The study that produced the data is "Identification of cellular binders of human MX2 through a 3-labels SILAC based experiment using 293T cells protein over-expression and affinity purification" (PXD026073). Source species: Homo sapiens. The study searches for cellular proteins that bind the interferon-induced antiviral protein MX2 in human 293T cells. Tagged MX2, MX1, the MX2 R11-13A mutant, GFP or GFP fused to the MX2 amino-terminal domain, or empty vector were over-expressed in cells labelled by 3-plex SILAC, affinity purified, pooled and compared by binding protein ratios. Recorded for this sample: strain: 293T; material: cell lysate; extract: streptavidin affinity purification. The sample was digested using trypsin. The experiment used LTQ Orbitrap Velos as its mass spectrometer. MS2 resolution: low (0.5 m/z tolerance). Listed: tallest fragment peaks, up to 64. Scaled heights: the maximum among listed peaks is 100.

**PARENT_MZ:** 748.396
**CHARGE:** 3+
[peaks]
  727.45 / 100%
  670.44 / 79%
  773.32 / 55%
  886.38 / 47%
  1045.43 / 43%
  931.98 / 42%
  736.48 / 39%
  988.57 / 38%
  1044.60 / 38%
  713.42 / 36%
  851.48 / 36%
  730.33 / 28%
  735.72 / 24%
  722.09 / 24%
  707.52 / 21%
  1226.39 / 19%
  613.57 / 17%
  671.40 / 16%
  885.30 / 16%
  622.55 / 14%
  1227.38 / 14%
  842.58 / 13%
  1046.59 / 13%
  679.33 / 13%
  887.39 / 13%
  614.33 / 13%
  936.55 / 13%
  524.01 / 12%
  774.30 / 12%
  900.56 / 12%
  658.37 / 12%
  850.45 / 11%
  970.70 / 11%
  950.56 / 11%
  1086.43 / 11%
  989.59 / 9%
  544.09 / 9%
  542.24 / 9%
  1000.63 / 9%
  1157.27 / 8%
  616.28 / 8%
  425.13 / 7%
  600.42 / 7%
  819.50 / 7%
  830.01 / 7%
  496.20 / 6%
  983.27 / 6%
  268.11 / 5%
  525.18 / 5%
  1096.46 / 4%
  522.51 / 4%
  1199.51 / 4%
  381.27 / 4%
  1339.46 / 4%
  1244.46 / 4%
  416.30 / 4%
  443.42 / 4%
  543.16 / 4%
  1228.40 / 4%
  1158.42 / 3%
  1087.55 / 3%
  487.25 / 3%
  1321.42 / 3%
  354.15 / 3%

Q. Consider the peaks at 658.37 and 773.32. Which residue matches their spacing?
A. A difference of 114.95 is observed; it matches aspartate (D), residue mass 115.03.

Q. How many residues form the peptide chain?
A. Length: 19 residues.

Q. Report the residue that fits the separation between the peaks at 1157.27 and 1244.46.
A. The distance between the peaks is 87.19, which fits the residue mass of serine (S), 87.03.

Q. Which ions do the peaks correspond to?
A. 268.11 (y2 +IK(+8)), 381.27 (y3 +L), 658.37 (y5 +NY), 773.32 (y6 +D), 886.38 (y7 +L), 1086.43 (y9 +SL), 1199.51 (y10 +L), 600.42 (y10 2+), 707.52 (y12 2+ +DV), 851.48 (y14 2+ +C(cam)Q), 936.55 (y16 2+ +AV), 542.24 (b5), 522.51 (b9 2+), 1157.27 (b10 +L), 1244.46 (b11 +S), 622.55 (b11 2+), 679.33 (b12 2+ +L), 735.72 (b13 2+ +L), 850.45 (b15 2+ +DN), 931.98 (b16 2+ +Y), 988.57 (b17 2+ +L), 1045.43 (b18 2+ +I), 842.58 (y14-H2O 2+), 354.15 (b3-H2O), 425.13 (b4-H2O), 1226.39 (b11-H2O), 670.44 (b12-H2O 2+), 544.09 (y4 or y9 2+), 543.16 (b5 isotope), 774.30 (y6 isotope), 887.39 (y7 isotope), 1087.55 (y9 isotope), 1158.42 (b10 isotope), 1227.38 (b11-H2O isotope)

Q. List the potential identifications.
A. ELEAVC(cam)QDVLSLLDNYLIK(+8)
Match confidence: firm

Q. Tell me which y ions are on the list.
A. y2, y3, y5, y6, y7, y9, y10, y12, y14 and y16.

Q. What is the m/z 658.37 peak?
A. m/z 658.37 is assigned as y5, that is, the last 5 residues (NYLIK), charge 1+.

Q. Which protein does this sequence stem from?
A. 14-3-3 protein gamma (YWHAG, P61981), residues 92 to 110.

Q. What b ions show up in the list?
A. b5, b9, b10, b11, b12, b13, b15, b16, b17 and b18.